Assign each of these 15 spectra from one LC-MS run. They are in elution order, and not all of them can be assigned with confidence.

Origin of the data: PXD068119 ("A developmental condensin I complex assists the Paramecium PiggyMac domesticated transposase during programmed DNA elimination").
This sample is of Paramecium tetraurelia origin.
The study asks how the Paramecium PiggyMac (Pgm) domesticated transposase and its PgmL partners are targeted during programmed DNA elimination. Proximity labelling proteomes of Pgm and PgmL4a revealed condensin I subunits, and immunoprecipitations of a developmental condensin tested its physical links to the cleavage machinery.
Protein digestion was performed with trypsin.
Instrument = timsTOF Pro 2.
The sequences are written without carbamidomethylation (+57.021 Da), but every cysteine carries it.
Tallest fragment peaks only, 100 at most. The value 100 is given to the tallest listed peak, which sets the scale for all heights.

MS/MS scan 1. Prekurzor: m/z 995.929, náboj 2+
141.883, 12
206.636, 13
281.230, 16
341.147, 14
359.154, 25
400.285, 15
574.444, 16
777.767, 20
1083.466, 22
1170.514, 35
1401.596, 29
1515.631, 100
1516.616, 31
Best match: SSTTVNCASCTTSVECVK (confidence 0.60)
Peak assignments:
- b_4-H2O, 359.154
- y_9, 1083.466
- y_10, 1170.514
- y_12, 1401.596
- y_13, 1515.631

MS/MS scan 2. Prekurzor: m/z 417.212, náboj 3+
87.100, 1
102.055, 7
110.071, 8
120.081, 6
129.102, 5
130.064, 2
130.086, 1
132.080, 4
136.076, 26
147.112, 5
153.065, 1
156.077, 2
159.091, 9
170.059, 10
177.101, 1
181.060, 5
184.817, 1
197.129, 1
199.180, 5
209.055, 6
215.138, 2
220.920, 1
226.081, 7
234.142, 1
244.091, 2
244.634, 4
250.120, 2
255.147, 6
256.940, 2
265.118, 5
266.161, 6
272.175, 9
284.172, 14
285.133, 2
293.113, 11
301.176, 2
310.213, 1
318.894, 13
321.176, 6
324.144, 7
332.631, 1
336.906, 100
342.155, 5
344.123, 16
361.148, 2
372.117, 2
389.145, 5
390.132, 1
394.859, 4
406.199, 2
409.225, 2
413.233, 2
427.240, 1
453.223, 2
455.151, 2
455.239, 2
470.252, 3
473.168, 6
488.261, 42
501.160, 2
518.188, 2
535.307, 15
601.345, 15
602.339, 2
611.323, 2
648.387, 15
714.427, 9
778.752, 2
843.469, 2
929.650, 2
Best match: ENYELIGFHK (confidence 0.99)
Peak assignments:
- a_1, 102.055
- imm H, 110.071
- imm F, 120.081
- y_1-H2O, 129.102
- y_1-NH3, 130.086
- imm Y, 136.076
- y_1, 147.112
- b_2-H2O, 226.081
- b_2, 244.091
- y_4++, 244.634
- y_2-H2O, 266.161
- y_2, 284.172
- y_5++, 301.176
- internal-GFH, 342.155
- b_3-H2O, 389.145
- b_3-NH3, 390.132
- internal-YEL, 406.199
- y_7-H2O++, 413.233
- internal-IGFH, 455.239
- y_4-H2O, 470.252
- y_4, 488.261
- b_4-H2O, 518.188
- y_5, 601.345
- y_6, 714.427
- y_7, 843.469

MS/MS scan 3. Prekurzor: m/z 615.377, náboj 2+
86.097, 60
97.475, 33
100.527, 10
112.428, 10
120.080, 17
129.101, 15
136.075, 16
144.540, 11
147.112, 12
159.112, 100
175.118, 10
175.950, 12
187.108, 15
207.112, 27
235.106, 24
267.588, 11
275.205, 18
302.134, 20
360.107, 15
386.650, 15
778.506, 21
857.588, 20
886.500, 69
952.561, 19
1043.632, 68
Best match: SVDAALITAIKK (confidence 0.90)
Peak assignments:
- imm L/I, 86.097
- y_1-H2O, 129.101
- y_1, 147.112
- a_2, 159.112
- b_2, 187.108
- y_2, 275.205
- b_3, 302.134
- y_8, 857.588
- y_10, 1043.632

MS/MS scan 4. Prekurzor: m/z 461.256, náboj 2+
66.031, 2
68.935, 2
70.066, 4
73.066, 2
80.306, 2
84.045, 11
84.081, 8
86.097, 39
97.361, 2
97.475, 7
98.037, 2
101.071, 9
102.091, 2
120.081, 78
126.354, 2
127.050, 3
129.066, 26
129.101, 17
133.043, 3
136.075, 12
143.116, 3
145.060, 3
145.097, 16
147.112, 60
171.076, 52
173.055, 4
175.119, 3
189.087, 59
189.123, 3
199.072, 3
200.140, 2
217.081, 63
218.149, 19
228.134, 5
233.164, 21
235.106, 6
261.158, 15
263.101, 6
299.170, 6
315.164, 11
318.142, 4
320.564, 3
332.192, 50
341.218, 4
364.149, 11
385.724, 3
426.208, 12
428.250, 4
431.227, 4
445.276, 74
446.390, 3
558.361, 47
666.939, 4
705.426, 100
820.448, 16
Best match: TDFLLNAK (confidence 0.99)
Peak assignments:
- imm K-NH3, 84.081
- imm L/I, 86.097
- imm F, 120.081
- y_1-H2O, 129.101
- y_1, 147.112
- a_2, 189.087
- b_2-H2O, 199.072
- y_2-H2O, 200.140
- b_2, 217.081
- y_2, 218.149
- internal-LN, 228.134
- internal-FL-CO, 233.164
- internal-DF-CO, 235.106
- internal-FL, 261.158
- internal-DF, 263.101
- internal-LNA, 299.170
- y_3-NH3, 315.164
- y_3, 332.192
- internal-LLN, 341.218
- b_3, 364.149
- y_4-NH3, 428.250
- y_4, 445.276
- y_5, 558.361
- y_6, 705.426
- y_7, 820.448

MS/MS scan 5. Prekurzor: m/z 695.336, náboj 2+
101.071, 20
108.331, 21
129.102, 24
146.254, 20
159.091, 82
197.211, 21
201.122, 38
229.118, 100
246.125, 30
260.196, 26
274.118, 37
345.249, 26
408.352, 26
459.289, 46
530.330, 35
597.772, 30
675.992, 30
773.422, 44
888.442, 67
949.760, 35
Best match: IDSWDNEAAQIK (confidence 0.65); or LDSWDNEAAQIK (confidence 0.30)
The I/L forms fit the peaks equally well.
Peak assignments (top candidate):
- imm Q, 101.071
- y_1-H2O, 129.102
- imm W, 159.091
- a_2, 201.122
- b_2, 229.118
- internal-SW-CO, 246.125
- y_2, 260.196
- internal-SW, 274.118
- y_4, 459.289
- y_5, 530.330
- y_7, 773.422
- y_8, 888.442

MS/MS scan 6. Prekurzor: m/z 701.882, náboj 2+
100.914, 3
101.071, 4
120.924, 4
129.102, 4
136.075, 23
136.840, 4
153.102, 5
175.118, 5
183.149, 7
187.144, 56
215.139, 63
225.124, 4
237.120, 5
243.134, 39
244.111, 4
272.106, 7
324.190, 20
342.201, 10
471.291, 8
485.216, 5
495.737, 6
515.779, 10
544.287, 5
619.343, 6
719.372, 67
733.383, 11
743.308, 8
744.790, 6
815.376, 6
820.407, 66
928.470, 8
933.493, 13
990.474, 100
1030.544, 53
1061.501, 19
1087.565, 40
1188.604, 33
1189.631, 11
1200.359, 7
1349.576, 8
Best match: TLTGPISNTELTR (confidence 0.99)
Peak assignments:
- y_1, 175.118
- a_2, 187.144
- b_2, 215.139
- internal-EL, 243.134
- y_9++, 515.779
- y_10++, 544.287
- y_5, 619.343
- y_6, 733.383
- y_7, 820.407
- y_8, 933.493
- y_9, 1030.544
- y_10, 1087.565
- y_11, 1188.604

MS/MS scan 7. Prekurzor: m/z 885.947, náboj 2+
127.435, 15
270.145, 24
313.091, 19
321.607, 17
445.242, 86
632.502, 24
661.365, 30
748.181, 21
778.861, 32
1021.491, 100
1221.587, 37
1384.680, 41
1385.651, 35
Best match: VTSVYSISSADGQTSIR (confidence 0.90)
Peak assignments:
- b_3-H2O, 270.145
- y_6, 661.365
- y_10, 1021.491
- y_12, 1221.587
- y_13, 1384.680

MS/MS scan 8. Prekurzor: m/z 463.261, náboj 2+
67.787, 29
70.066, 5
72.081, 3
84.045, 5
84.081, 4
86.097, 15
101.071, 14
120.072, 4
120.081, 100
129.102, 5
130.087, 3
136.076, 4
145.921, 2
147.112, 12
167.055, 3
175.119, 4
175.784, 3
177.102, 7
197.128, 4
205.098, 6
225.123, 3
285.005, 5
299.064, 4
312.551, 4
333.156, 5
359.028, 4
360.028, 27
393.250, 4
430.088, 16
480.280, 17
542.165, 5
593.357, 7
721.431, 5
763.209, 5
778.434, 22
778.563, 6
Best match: FGQISFVK (confidence 0.99)
Peak assignments:
- imm V, 72.081
- imm Q-NH3, 84.045
- imm K-NH3, 84.081
- imm L/I, 86.097
- imm Q, 101.071
- imm F, 120.081
- y_1-H2O, 129.102
- y_1-NH3, 130.087
- y_1, 147.112
- a_2, 177.102
- b_2, 205.098
- b_3, 333.156
- y_3, 393.250
- y_4, 480.280
- y_5, 593.357
- y_6, 721.431
- y_7, 778.434

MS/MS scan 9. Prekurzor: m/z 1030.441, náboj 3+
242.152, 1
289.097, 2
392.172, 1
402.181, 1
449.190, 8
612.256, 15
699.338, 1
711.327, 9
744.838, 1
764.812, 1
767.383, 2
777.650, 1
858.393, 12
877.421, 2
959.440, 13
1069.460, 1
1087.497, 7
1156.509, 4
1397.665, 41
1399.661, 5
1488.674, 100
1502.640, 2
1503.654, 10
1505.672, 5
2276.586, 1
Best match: none found

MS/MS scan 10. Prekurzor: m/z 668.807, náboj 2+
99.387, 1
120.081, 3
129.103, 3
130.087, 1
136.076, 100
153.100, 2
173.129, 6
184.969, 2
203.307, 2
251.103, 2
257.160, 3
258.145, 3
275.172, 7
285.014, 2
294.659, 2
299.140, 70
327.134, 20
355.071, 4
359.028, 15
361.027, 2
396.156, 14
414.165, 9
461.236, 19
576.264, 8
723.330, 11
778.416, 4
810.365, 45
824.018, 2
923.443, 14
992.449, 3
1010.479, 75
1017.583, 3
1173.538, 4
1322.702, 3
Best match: YYSISFDGEQK (confidence 0.99)
Peak assignments:
- imm F, 120.081
- y_1-H2O, 129.103
- y_1-NH3, 130.087
- imm Y, 136.076
- internal-YS, 251.103
- y_2-H2O, 257.160
- y_2-NH3, 258.145
- y_2, 275.172
- a_2, 299.140
- b_2, 327.134
- b_3-H2O, 396.156
- b_3, 414.165
- y_4, 461.236
- y_5, 576.264
- y_6, 723.330
- y_7, 810.365
- y_8, 923.443
- y_9, 1010.479
- y_10, 1173.538

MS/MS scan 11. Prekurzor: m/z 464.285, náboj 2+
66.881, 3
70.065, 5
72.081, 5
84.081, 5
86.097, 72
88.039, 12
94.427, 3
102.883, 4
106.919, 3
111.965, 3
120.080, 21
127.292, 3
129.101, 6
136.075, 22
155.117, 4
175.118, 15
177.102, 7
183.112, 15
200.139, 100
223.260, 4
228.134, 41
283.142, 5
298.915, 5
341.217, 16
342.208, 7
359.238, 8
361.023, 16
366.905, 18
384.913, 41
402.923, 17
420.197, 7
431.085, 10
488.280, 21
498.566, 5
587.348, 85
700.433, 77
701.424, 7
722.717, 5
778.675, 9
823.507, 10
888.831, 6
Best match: NLIVELAR (confidence 0.80)
Peak assignments:
- imm V, 72.081
- imm L/I, 86.097
- y_1, 175.118
- a_2, 200.139
- b_2, 228.134
- b_3, 341.217
- y_3-NH3, 342.208
- y_3, 359.238
- y_4, 488.280
- y_5, 587.348
- y_6, 700.433

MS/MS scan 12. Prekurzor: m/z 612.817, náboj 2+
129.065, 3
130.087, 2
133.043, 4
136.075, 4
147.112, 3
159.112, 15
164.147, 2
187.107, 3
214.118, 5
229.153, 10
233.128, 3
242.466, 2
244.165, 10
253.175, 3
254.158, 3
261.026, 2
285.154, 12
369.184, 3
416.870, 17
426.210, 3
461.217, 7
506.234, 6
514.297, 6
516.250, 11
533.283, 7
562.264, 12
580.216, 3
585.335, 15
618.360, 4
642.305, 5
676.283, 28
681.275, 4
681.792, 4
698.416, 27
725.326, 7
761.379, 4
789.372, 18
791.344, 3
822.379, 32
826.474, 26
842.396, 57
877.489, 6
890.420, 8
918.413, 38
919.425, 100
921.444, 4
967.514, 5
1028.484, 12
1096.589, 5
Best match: unidentified

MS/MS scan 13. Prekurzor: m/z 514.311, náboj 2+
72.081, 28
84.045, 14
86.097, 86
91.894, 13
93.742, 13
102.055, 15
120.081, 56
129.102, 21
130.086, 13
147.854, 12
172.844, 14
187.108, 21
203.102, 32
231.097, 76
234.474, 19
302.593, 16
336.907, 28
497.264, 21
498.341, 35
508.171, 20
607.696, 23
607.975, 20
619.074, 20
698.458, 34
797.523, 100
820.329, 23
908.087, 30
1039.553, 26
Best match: TEVSLPIIR (confidence 0.75)
Peak assignments:
- imm V, 72.081
- imm E-H2O, 84.045
- imm L/I, 86.097
- imm E, 102.055
- internal-VS, 187.108
- a_2, 203.102
- b_2, 231.097
- y_4, 498.341
- y_6, 698.458
- y_7, 797.523

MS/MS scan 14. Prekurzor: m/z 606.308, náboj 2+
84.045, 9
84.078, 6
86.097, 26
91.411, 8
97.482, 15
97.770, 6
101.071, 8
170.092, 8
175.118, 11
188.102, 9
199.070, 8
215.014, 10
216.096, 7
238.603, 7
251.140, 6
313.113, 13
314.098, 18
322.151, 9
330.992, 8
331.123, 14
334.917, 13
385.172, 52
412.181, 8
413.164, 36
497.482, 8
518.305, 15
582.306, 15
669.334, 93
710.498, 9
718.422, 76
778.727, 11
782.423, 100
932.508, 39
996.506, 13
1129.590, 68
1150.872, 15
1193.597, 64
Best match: QSDVLSFIM(ox)R (confidence 0.99)
Peak assignments:
- imm Q-NH3, 84.045
- imm L/I, 86.097
- a_1, 101.071
- y_1, 175.118
- a_2, 188.102
- b_2-NH3, 199.070
- b_2, 216.096
- b_3-H2O, 313.113
- b_3-NH3, 314.098
- y_2, 322.151
- b_3, 331.123
- b_4-H2O, 412.181
- b_4-NH3, 413.164
- y_4-CH4SO, 518.305
- y_4, 582.306
- y_5, 669.334
- y_6-CH4SO, 718.422
- y_6, 782.423
- y_8-CH4SO, 932.508
- y_8, 996.506

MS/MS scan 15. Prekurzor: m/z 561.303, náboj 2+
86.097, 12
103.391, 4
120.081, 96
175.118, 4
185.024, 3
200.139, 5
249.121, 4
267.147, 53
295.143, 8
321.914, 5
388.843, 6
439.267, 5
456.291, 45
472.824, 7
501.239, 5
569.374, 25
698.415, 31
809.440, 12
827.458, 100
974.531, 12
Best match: FFEELPALR (confidence 0.99)
Peak assignments:
- imm L/I, 86.097
- imm F, 120.081
- y_1, 175.118
- a_2, 267.147
- b_2, 295.143
- y_4-NH3, 439.267
- y_4, 456.291
- y_5, 569.374
- y_6, 698.415
- y_7-H2O, 809.440
- y_7, 827.458
- y_8, 974.531